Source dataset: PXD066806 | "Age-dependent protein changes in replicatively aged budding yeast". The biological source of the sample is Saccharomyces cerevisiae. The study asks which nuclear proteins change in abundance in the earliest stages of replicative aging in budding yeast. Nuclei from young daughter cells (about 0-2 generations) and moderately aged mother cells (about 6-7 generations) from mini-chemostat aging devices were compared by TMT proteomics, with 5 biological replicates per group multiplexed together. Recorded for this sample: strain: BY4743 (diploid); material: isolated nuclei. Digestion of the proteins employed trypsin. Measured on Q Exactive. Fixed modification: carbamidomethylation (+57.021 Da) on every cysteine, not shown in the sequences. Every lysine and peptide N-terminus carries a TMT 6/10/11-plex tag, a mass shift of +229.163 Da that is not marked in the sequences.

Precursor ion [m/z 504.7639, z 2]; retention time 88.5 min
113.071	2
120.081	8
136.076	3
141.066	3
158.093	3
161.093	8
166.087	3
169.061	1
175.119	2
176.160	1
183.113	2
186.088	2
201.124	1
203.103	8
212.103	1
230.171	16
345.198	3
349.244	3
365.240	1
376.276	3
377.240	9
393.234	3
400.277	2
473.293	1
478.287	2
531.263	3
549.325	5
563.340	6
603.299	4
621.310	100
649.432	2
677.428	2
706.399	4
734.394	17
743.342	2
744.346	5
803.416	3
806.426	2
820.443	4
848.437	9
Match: FEDLNAA
Confidence: moderate, 80%
Fragment annotation:
  120.08 imm. F
  158.09 internal NA-CO
  161.09 y2+
  186.09 internal NA
  230.17 whole tag
  349.24 a1+
  377.24 b1+
  478.29 a2+
  603.30 b3-H2O+
  621.31 b3+
  706.40 a4+
  734.39 b4+
  820.44 a5+
  848.44 b5+